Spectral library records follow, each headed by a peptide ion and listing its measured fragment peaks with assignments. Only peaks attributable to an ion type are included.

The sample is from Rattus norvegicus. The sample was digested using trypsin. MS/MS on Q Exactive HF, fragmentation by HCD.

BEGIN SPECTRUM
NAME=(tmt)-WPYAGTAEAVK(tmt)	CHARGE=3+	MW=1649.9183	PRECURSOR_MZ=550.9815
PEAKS
m/z 102.056, y 11.2, label imm. E
m/z 136.076, y 17.1, label imm. Y
m/z 173.092, y 9.7, label TA internal
m/z 201.088, y 18.0, label AE internal
m/z 230.171, y 27.7, label intact tag
m/z 376.276, y 100.0, label y1
m/z 416.250, y 23.8, label b1
m/z 475.345, y 56.0, label y2
m/z 546.382, y 49.5, label y3
m/z 675.425, y 26.9, label y4
m/z 747.403, y 25.1, label b4
m/z 804.430, y 21.9, label b5
m/z 887.467, y 14.0, label b6-H2O
m/z 905.468, y 9.9, label b6
END SPECTRUM
Reliability: 99%

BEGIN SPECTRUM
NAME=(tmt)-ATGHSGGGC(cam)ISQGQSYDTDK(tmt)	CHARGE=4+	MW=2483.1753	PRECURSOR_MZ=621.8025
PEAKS
m/z 101.072, y 24.7, label imm. Q
m/z 110.072, y 17.2, label imm. H
m/z 136.076, y 77.2, label imm. Y
m/z 186.088, y 16.3, label QG internal
m/z 216.098, y 15.6, label SQ internal
m/z 230.171, y 25.8, label intact tag
m/z 273.120, y 11.7, label SQG internal
m/z 298.672, y 11.4, label b4(2+)
m/z 376.276, y 80.9, label y1
m/z 427.722, y 20.6, label b8(2+)
m/z 491.304, y 56.2, label y2
m/z 507.736, y 94.5, label b9(2+)
m/z 564.277, y 48.5, label b10(2+)
m/z 592.351, y 75.6, label y3
m/z 596.337, y 20.6, label b4
m/z 598.789, y 60.0, label b11-H2O(2+)
m/z 607.794, y 34.8, label b11(2+)
m/z 662.817, y 19.4, label b12-H2O(2+)
m/z 671.825, y 25.8, label b12(2+)
m/z 689.365, y 31.2, label y4-H2O
m/z 700.335, y 25.3, label b13(2+)
m/z 707.379, y 100.0, label y4
m/z 764.360, y 17.0, label b14(2+)
m/z 798.875, y 17.3, label b15-H2O(2+)
m/z 870.443, y 30.7, label y5
m/z 957.473, y 28.6, label y6
END SPECTRUM
Reliability: 99%

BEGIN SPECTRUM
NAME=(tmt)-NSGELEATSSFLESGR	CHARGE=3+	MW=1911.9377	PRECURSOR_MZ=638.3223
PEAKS
m/z 102.056, y 55.7, label imm. E
m/z 120.081, y 25.1, label imm. F
m/z 230.171, y 100.0, label intact tag
m/z 561.299, y 29.9, label y5
m/z 617.310, y 72.1, label b4
m/z 708.372, y 20.2, label y6
m/z 730.394, y 34.1, label b5
m/z 795.401, y 23.1, label y7
m/z 859.433, y 38.5, label b6
m/z 882.435, y 25.3, label y8
m/z 983.483, y 19.1, label y9
END SPECTRUM
Reliability: 99%

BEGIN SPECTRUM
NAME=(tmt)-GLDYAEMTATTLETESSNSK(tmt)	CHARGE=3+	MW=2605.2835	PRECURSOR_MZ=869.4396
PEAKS
m/z 104.054, y 32.0, label imm. M
m/z 230.171, y 44.1, label intact tag
m/z 376.276, y 71.7, label y1
m/z 463.309, y 41.3, label y2
m/z 555.773, y 35.0, label y8(2+)
m/z 577.351, y 49.3, label y3
m/z 664.384, y 61.7, label y4
m/z 749.404, y 43.3, label b5
m/z 751.416, y 100.0, label y5
m/z 878.448, y 88.4, label b6
m/z 880.459, y 54.0, label y6
m/z 981.506, y 57.9, label y7
m/z 1009.491, y 50.5, label b7
m/z 1092.533, y 26.4, label b8-H2O
m/z 1110.546, y 74.3, label b8
m/z 1282.621, y 26.0, label b10
m/z 1283.622, y 30.7, label b10 iso1
END SPECTRUM
Reliability: 99%

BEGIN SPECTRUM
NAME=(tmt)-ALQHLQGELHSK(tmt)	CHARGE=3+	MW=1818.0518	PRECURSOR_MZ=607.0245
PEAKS
m/z 110.072, y 77.5, label imm. H
m/z 230.170, y 85.3, label intact tag
m/z 300.687, y 19.8, label y3(2+)
m/z 340.208, y 33.6, label b4(2+)
m/z 376.276, y 100.0, label y1
m/z 396.752, y 16.9, label b5(2+)
m/z 460.781, y 17.9, label b6(2+)
m/z 463.309, y 55.5, label y2
m/z 542.351, y 35.1, label b3
m/z 553.812, y 35.6, label b8(2+)
m/z 600.371, y 38.2, label y3
m/z 679.410, y 27.5, label b4
m/z 899.513, y 21.6, label y6
END SPECTRUM
Reliability: 99%

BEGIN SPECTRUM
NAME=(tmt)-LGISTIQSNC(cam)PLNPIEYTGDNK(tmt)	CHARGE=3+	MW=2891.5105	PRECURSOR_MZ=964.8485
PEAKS
m/z 133.043, y 17.3, label imm. C(cam)
m/z 183.150, y 55.0, label PL-CO internal
m/z 211.144, y 39.5, label PL internal
m/z 230.171, y 42.4, label intact tag
m/z 325.187, y 74.5, label PLN internal
m/z 340.188, y 30.7, label PIE internal
m/z 376.276, y 38.9, label y1
m/z 490.319, y 64.0, label y2
m/z 513.362, y 23.4, label b3
m/z 633.331, y 19.2, label y9(2+)
m/z 662.369, y 74.9, label y4
m/z 701.443, y 31.1, label b5
m/z 763.417, y 66.5, label y5
m/z 814.525, y 57.0, label b6
m/z 926.480, y 66.6, label y6
m/z 942.586, y 52.3, label b7
m/z 1029.616, y 18.3, label b8
m/z 1055.523, y 50.7, label y7
m/z 1143.661, y 29.7, label b9
m/z 1265.659, y 100.0, label y9
m/z 1303.690, y 60.8, label b10
m/z 1379.703, y 19.6, label y10
m/z 1627.863, y 20.3, label b13
END SPECTRUM
Reliability: 99%